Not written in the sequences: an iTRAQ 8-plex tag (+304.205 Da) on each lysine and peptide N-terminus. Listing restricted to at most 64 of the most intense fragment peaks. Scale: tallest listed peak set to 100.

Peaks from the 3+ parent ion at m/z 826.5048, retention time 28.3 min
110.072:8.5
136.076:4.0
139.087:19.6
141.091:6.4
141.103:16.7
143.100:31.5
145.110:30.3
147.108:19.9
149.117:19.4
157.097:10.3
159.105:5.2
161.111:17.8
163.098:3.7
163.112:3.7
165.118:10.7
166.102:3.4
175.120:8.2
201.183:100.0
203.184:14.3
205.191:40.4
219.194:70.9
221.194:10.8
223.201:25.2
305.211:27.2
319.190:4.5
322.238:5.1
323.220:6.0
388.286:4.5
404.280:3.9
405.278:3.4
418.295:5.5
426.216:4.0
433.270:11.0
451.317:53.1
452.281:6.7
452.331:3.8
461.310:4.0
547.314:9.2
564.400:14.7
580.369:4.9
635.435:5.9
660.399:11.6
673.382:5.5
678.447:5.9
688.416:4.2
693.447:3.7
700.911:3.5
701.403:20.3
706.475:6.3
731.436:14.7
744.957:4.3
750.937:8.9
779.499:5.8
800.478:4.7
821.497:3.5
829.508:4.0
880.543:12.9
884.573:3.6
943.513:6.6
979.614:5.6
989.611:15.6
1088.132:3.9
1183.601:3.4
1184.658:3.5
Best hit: QNIAPDKIPWAALK
Assignment confidence: 99%
Formula: C94[13C]21H189N28[15N]3O28 | Intensity explained: 23% | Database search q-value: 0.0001 | Protein match: Cytoplasmic dynein 1 heavy chain 1 (A0A3Q1GM75) | Protein positions: 4199-4212 | Species: Acanthochromis polyacanthus | Precursor neutral mass: 2476.493 Da
Assigned peaks:
cleaved tag	305.211
a1+	405.278
b1+	433.270
y1+	451.317
b2+	547.314
y2+	564.400
y3+	635.435
b3+	660.399
b7++	688.416
y4+	706.475
b4+	731.436
b8++	744.957
b6+	943.513
y6+	989.611

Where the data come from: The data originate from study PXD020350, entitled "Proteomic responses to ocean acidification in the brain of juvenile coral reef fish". Organism of origin: Acanthochromis polyacanthus. Sample conditions: material: whole brain; time: juvenile, 5 weeks old; extract: protein, tryptic peptides, SCX fractionated; mixed channels: control and elevated CO2 (short-term, long-term, inter-generational) for sensitive and tolerant parental phenotypes. The proteins had been digested by trypsin. The mass spectrometer used for acquisition was Q Exactive HF.